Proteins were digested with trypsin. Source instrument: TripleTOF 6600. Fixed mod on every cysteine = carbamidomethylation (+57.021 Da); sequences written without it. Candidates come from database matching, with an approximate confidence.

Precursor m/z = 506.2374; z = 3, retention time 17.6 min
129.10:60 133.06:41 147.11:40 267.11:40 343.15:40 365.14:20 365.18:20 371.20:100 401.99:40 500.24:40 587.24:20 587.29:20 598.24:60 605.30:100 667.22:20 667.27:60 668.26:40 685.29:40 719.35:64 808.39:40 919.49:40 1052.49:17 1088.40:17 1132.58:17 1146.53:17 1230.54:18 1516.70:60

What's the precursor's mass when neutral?
The neutral mass is 1515.690 Da, from (m/z − 1.00728) × 3.

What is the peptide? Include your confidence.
{"HETTESLNSFSHK": "99%"}

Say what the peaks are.
ion	m/z
y1+ +K	147.11
y3+ +SH	371.20
y5+ +SF	605.30
y6+ +N	719.35
b2+ +HE	267.11
b5+ +TTE	598.24
b6+ +S	685.29
b6++	343.15
b10+	1146.53
y5-H2O+	587.29
b6-H2O+	667.27
precursor-H2O+++	500.24